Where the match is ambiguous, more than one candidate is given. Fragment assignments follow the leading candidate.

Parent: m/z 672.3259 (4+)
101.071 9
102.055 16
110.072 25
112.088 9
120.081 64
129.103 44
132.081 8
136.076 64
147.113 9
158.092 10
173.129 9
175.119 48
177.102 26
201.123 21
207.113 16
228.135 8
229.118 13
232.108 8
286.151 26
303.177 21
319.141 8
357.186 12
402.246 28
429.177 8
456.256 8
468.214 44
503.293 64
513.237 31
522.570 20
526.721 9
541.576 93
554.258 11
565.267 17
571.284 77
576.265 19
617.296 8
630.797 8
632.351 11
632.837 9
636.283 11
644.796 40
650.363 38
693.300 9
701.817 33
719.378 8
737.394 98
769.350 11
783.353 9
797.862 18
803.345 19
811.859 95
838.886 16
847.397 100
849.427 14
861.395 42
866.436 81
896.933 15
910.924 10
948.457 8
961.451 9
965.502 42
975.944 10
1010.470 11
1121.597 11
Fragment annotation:
- y1 +R, 175.119
- y2 +Q, 303.177
- y3 +V, 402.246
- y4 +T, 503.293
- y5 +F, 650.363
- y6 +S, 737.394
- y7 +E, 866.436
- y8 +V, 965.502
- y10 +GV, 1121.597
- b3 +RAE, 357.186
- b4 +V, 456.256
- b5 +D, 571.284
- b9^2, 576.265
- b10^2 +H, 644.796
- b11^2 +N, 701.817
- b11^3, 468.214
- b12^2 +Y, 783.353
- b12^3, 522.570
- b13^2 +G, 811.859
- b13^3, 541.576
- b14^2 +V, 861.395
- b15^2 +V, 910.924
- y1-17, 158.092
- y5-18, 632.351
- y6-18, 719.378
- b5-17, 554.258
- b10-17^2, 636.283
- b11-17^2, 693.300
- b13-17^2, 803.345
- int TV-28, 173.129
- int TV, 201.123
- int VQ, 228.135
- int EV, 229.118
- Imm-Q, 101.071
- Imm-E, 102.055
- Imm-H, 110.072
- Imm-R-17, 112.088
- Imm-F, 120.081
- Imm-Y, 136.076
Best candidate: RAEVDTYC[Carbamidomethyl]RHNYGVVESFTVQR
Confidence: 99%
Close rivals: n/a
Modifications: carbamidomethylation on C8 | Elemental formula: C115H176N36O37S | Calculated monoisotopic mass: 2685.2718 Da | Precursor error: +1.0 ppm | Explained intensity: 74% | Cleavages seen: 16 of 21 | Measured neutral mass: 2685.274 Da | Order not shown by the fragments: R1-E3, T6-R9

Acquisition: This one is from Homo sapiens. Conditions of this sample: material: peripheral blood mononuclear cells; treatment: inflammatory stimulation; extract: cytoplasmic protein fraction; method: Q Exactive, shotgun LC-MS/MS. The method of fragmentation was HCD.